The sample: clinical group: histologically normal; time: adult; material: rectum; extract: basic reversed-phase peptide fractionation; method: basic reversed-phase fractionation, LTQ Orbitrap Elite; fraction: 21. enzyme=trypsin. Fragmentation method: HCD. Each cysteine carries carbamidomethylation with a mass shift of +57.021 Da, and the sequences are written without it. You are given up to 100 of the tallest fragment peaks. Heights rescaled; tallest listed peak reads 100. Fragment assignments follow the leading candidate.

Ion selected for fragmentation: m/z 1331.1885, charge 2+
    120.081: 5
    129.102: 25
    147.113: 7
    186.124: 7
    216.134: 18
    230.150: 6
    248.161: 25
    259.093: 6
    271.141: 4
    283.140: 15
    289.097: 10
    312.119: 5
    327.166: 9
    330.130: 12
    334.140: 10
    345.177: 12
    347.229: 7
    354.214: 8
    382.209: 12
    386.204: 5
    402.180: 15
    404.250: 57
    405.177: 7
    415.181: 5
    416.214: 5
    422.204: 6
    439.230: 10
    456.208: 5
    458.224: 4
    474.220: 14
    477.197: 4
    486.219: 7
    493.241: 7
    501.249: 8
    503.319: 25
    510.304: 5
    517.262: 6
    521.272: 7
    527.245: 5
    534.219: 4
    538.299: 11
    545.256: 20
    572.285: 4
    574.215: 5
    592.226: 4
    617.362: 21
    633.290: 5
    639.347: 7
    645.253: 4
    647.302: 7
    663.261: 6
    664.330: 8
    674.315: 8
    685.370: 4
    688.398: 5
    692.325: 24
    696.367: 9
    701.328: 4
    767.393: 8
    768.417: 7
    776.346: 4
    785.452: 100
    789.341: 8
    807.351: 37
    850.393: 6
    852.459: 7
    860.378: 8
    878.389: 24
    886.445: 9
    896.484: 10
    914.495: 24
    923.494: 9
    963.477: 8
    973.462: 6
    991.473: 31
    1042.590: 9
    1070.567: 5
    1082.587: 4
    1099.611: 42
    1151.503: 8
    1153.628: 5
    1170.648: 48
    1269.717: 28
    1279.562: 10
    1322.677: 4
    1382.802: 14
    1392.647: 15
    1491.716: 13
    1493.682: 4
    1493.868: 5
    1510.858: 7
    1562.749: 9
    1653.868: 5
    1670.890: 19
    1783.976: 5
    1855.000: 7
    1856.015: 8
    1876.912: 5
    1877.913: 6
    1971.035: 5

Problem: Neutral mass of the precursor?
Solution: 2660.362 Da [(m/z − 1.00728) × 2].

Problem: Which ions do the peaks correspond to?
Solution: imm(F) (120.081); y1-H2O (129.102); y1 (147.113); int(GK) (186.124); b2 (216.134); y2-H2O (230.150); y2 (248.161); int(EE) (259.093); int(NVG) (271.141); int(PAN) (283.140); int(CQ) (289.097); int(EEA-H2O) (312.119); b3-H2O (327.166); int(EEA) (330.130); int(AFD) (334.140); b3 (345.177); y3 (347.229); int(PANV) (382.209); int(AGKE) (386.204); int(ICQ) (402.180); y4 (404.250); int(AFDA) (405.177); int(PANVG) (439.230); b4-H2O (456.208); int(KEEA) (458.224); b4 (474.220); int(EEAF) (477.197); int(CQLV) (501.249); y5 (503.319); a5 (517.262); b5-H2O (527.245); int(PANVGV) (538.299); b5 (545.256); y6 (617.362); a6 (664.330); b6-H2O (674.315); y7 (688.398); b6 (692.325); y8 (785.452); b7-H2O (789.341); b7 (807.351); a8 (850.393); b8-H2O (860.378); b8 (878.389); y9-H2O (896.484); y9 (914.495); a9 (963.477); b9-H2O (973.462); b9 (991.473); y10 (1042.590); y11-NH3 (1082.587); y11 (1099.611); b10 (1151.503); y12-NH3 (1153.628); y12 (1170.648); y13 (1269.717); b11 (1279.562); precursor-NH3^2 (1322.677); y14 (1382.802); b12 (1392.647); b13 (1491.716); y15 (1510.858); b14 (1562.749); y16-NH3 (1653.868); y16 (1670.890); y17 (1783.976); y18 (1855.000); y18 isotope (1856.015); b17 (1876.912); b17 isotope (1877.913)

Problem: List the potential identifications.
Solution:
1. SKEEAFDAICQLVAGKEPANVGVTK: confident, 99%

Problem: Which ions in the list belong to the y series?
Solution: y1, y2, y3, y4, y5, y6, y7, y8, y9, y10, y11, y12, y13, y14, y15, y16, y17 and y18.